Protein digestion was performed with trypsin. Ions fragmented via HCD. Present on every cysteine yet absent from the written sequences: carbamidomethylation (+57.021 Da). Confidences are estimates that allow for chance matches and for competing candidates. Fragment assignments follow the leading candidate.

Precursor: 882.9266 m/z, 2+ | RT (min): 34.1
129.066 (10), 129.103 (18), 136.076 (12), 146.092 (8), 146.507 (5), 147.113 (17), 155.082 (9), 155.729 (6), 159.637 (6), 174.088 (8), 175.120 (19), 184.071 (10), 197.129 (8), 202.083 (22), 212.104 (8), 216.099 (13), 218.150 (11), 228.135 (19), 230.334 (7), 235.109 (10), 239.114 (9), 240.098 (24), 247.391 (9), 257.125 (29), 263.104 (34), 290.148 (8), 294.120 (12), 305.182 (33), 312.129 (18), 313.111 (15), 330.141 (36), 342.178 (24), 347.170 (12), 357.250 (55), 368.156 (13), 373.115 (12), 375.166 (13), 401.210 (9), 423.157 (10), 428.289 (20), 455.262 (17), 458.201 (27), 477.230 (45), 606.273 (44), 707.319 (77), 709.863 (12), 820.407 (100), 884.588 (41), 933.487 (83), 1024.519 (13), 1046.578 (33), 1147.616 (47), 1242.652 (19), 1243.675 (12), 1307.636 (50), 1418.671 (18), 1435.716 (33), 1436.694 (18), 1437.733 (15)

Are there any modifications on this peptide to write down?
No, there is none to report.

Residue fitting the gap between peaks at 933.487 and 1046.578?
The gap comes to 113.091. The residue that fits is leucine or isoleucine (L/I), residue mass 113.084.

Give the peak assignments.
129.10 y1-H2O; 147.11 y1; 174.09 a2; 184.07 b2-H2O; 202.08 b2; 216.10 internal SQ; 218.15 y2; 257.13 internal QQ; 305.18 y3; 312.13 b3-H2O; 313.11 b3-NH3; 330.14 b3; 458.20 b4; 477.23 y5; 606.27 y6; 707.32 y7; 820.41 y8; 933.49 y9; 1046.58 y10; 1147.62 y11; 1307.64 y12; 1418.67 y13-NH3; 1435.72 y13

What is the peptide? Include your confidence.
NSQQCTLILTEGDSAK
Conf.: secure

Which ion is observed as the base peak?
m/z 820.407 is identified as y8, representing the last 8 residues (LTEGDSAK), charge 1+.

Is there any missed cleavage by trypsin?
It has none.